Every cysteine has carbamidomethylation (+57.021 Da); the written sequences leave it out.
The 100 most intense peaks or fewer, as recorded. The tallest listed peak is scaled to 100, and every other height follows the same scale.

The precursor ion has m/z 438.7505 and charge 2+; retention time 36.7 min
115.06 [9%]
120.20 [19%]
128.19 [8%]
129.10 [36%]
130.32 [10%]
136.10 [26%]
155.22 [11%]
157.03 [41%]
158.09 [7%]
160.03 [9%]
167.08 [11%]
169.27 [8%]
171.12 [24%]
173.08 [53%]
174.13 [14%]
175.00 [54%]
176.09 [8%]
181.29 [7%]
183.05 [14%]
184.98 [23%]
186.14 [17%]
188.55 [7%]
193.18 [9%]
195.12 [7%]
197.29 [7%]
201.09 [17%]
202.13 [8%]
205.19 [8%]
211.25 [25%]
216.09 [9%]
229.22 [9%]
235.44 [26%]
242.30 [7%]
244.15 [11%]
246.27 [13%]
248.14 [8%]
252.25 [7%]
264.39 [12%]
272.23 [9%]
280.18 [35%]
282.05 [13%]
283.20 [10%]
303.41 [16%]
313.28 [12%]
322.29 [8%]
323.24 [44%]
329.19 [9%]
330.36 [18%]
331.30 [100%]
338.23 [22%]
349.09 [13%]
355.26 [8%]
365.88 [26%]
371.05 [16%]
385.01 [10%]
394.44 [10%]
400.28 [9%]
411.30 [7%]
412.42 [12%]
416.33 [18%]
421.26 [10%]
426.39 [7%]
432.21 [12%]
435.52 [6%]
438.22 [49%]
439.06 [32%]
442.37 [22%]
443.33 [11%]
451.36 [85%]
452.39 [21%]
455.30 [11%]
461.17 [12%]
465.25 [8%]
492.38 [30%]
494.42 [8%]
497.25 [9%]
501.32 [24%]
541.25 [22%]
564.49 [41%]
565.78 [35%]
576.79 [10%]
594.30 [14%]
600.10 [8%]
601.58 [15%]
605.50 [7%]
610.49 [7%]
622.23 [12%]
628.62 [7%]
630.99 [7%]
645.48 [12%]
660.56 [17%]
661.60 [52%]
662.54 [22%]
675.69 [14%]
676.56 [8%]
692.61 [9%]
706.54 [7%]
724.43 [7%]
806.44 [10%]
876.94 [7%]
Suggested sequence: AGSPLIYR, firm, 99%
Calculated monoisotopic mass: 875.4865 Da; Precursor mass error: -0.1 ppm; Explained intensity: 30%; Bonds covered: 6 of 7; Organism: Methylorubrum extorquens; Neutral mass: 875.486 Da; Residues the ladder does not order: A1-G2
Matched peaks: 129.10 b2, 136.10 imm. Y, 157.03 y1-H2O, 175.00 y1, 216.09 b3, 313.28 b4, 331.30 y5^2+, 338.23 y2, 426.39 b5, 451.36 y3, 452.39 y3 iso1, 564.49 y4, 661.60 y5, 662.54 y5 iso1

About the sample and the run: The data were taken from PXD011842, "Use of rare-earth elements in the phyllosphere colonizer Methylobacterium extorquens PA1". Taxonomy: Methylorubrum extorquens PA1. Sample conditions: strain: PA1; material: bacterial cells. The peptides result from digestion with trypsin. The peptide ions were fragmented by HCD; the mass spectrometer was Orbitrap Fusion. Fragment m/z values are accurate only to about 0.5.